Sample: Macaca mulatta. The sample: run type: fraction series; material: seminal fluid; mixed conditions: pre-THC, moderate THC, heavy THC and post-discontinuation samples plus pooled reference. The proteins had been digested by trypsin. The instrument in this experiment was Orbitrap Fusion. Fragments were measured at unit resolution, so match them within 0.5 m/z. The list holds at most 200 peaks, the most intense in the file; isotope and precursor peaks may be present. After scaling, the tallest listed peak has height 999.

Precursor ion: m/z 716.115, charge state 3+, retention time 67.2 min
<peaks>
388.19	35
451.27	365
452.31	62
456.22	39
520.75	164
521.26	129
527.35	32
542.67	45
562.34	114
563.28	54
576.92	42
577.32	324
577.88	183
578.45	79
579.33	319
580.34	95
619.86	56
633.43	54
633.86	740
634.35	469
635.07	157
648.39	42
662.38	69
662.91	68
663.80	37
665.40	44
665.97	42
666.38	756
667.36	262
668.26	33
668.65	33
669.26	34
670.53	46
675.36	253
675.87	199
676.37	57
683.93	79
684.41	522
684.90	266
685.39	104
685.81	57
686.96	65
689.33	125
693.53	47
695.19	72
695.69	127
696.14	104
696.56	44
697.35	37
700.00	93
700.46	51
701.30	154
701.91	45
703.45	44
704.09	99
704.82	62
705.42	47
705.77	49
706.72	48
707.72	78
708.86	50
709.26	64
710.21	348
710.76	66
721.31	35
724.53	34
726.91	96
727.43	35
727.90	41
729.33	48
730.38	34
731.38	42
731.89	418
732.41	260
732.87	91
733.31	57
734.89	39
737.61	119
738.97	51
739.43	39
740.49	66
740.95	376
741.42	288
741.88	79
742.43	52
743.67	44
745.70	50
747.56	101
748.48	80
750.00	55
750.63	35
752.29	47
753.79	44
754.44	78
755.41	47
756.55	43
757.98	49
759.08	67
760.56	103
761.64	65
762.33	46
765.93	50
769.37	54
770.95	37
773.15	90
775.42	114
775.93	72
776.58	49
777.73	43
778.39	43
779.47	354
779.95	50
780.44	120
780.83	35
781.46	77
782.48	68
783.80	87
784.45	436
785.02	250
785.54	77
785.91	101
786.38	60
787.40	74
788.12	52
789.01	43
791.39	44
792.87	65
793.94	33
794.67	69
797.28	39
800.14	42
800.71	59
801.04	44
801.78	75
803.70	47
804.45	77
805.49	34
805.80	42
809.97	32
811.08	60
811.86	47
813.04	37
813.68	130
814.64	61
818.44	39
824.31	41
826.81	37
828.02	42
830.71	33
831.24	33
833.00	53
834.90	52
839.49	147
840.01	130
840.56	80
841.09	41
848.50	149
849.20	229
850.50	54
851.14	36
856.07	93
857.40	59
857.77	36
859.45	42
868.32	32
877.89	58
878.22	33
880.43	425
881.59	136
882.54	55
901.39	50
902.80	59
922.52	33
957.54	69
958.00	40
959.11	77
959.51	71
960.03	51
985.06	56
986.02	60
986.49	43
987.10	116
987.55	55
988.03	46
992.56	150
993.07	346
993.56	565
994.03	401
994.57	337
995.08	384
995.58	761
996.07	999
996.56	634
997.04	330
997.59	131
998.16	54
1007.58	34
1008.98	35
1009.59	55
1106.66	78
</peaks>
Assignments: 451.27 y1 +K[TMTpro] | 579.33 y2 +Q | 666.38 y3 +S | 779.47 y4 +L | 880.43 y5 +T | 993.56 y6 +L | 1106.66 y7 +L | 520.75 b4++ | 577.32 b5++ +L | 633.86 b6++ +L | 684.41 b7++ +T | 740.95 b8++ +L | 784.45 b9++ +S | 848.50 b10++ +Q | 562.34 y2-NH3 | 675.36 b7-H2O++ | 775.42 b9-H2O++ | 839.49 b10-H2O++ | 710.21 precursor-H2O+++ | 452.31 y1 isotope | 563.28 y2-NH3 isotope | 580.34 y2 isotope | 667.36 y3 isotope | 881.59 y5 isotope
Proposed sequence: [TMTpro]-SSK[TMTpro]ELLTLSQK[TMTpro]
Confidence: 0.99
PTMs: a TMTpro tag on the N-terminus, a TMTpro tag on K3 and a TMTpro tag on K11
Chemical formula: C77[13C]21H171N17[15N]6O28
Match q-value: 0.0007